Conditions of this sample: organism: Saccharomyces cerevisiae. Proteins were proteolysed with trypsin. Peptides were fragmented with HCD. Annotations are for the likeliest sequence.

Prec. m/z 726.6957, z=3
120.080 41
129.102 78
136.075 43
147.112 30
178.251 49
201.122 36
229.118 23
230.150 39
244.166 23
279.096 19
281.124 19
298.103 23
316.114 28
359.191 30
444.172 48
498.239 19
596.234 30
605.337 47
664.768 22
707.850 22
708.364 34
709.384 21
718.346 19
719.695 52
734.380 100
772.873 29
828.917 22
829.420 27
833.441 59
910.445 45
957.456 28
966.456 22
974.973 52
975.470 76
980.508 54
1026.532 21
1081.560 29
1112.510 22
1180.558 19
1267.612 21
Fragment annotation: y1 147.112, y5 605.337, y6 734.380, y7 833.441, y8 980.508, y9 1081.560, y11 1267.612, y12^2 707.850, y14^2 828.917, y15^2 910.445, y16^2 974.973, b2 230.150, b3 359.191, y1-18 129.102, y16-17^2 966.456, b10-18 1180.558, internal VE-28 201.122, internal VE 229.118, imm F 120.080, imm Y 136.075, y14^2+i 829.420, y16^2+i 975.470
Sequence: TKEYLEFDATFVESNTRK (0.99)
Precursor error: +0.6 ppm; Observed mass: 2177.065 Da